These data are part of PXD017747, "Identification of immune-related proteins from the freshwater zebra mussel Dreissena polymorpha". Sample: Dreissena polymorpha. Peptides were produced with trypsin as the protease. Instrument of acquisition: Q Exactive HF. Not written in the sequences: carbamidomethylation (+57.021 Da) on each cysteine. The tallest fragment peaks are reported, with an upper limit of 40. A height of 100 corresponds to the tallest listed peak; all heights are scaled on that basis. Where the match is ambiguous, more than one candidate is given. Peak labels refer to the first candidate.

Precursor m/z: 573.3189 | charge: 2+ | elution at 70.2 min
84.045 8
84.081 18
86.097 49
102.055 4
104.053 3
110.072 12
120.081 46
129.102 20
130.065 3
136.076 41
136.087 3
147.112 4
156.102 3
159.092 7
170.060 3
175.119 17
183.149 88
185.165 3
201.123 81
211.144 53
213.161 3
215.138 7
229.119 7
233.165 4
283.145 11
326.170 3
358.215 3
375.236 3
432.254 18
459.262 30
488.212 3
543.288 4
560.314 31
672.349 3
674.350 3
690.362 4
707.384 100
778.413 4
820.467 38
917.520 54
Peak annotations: 175.12 = y1, 375.24 = y3, 432.25 = y4, 560.31 = y5, 707.38 = y6, 820.47 = y7, 917.52 = y8, 459.26 = y8^2+, 229.12 = b2, 326.17 = b3, 543.29 = y5-17, 690.36 = y6-17, 201.12 = a2, 183.15 = internal IP-28, 211.14 = internal IP, 358.22 = internal PLF, 84.05 = immonium Q-17, 86.10 = immonium L/I, 120.08 = immonium F
What it could be: {"DIPLFQGTVR": "99%"}
Mods: none
Formula: C52H84N14O15
Calculated monoisotopic mass: 1144.6241 Da
Error: -0.7 ppm
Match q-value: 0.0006